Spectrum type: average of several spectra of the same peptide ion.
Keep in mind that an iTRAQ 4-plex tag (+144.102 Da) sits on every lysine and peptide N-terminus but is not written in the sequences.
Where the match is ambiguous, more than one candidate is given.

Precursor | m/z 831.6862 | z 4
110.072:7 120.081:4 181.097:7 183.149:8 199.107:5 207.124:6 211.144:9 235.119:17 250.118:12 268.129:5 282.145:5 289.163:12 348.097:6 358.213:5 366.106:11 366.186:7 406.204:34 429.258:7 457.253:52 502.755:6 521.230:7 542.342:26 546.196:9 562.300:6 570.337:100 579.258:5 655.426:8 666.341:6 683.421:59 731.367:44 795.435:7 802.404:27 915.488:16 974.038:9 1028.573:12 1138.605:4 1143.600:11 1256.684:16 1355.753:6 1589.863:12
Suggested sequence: GSPALLPST[+79.9663]PTMPLFPHVLDLLAPLDGSSR (0.65) or GSPALLPS[+79.9663]TPTMPLFPHVLDLLAPLDGSSR (0.25)
Ions assigned (top candidate): b5 (570.34), b6 (683.42), b4 (457.25), y7 (731.37), y4 (406.20), y8 (802.40), a5 (542.34), int. PH (235.12), y12 (1256.68), y9 (915.49), y10 (1028.57), y15 (1589.86), b2 (289.16), int. PST[+79.9663] (366.11), y11 (1143.60), int. LP (211.14), y18^2 (974.04), a6 (655.43), int. LP-28 (183.15), y7^2 (366.19), y15^2 (795.44), y5 (521.23), a4 (429.26), H immonium (110.07), int. PT-18 (181.10), int. PH-28 (207.12), y13 (1355.75), int. PHVLD (562.30), int. PST[+79.9663]-18 (348.10), int. PT (199.11), int. PLF (358.21), y21^2 (1138.61), F immonium (120.08)

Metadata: Sample organism: Mus musculus. These are HCD spectra.